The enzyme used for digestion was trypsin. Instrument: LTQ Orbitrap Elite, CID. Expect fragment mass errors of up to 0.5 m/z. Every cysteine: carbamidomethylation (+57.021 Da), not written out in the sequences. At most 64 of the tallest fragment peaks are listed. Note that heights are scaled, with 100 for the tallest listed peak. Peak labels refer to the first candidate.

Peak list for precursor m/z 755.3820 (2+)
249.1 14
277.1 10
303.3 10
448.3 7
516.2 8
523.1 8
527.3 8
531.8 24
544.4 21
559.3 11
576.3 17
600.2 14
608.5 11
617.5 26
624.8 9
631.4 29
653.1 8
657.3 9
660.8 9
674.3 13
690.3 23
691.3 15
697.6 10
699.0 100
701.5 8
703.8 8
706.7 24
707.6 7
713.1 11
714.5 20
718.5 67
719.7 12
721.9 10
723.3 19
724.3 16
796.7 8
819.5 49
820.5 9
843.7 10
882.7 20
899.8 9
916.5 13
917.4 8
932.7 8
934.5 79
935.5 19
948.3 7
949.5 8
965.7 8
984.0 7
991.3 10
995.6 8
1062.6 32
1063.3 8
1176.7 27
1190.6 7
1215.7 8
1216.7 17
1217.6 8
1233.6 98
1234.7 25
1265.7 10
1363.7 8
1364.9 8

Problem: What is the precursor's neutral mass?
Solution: The expression (m/z − 1.00728) × 2 evaluates to 1508.749 Da.

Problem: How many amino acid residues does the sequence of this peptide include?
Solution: Residues: 13.

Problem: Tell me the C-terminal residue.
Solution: Lysine, K.

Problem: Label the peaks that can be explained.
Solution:
303.3,y2
544.4,y4
631.4,y5
718.5,y6
819.5,y7
934.5,y8
1062.6,y9
531.8,y9^2
1176.7,y10
1233.6,y11
617.5,y11^2
699.0,y12^2
277.1,b2
448.3,b4
576.3,b5
1363.7,b12
527.3,y4-NH3
701.5,y6-NH3
916.5,y8-H2O
1215.7,y11-H2O
559.3,b5-NH3
674.3,b6-NH3
948.3,b9-H2O
949.5,b9-NH3
1190.6,b11-NH3
249.1,a2
820.5,y7 iso1
935.5,y8 iso1
1234.7,y11 iso1

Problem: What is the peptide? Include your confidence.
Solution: IYGNQDTSSQLK(fo)K (highly likely)

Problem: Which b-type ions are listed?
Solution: b2, b4, b5 and b12.

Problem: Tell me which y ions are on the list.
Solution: y2, y4, y5, y6, y7, y8, y9, y10, y11 and y12.

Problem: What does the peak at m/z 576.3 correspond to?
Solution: m/z 576.3 is b5: the first 5 residues (IYGNQ), charge 1+.

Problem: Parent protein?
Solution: Inter-alpha-trypsin inhibitor heavy chain H2 (ITIH2, P19823), residues 476 to 488.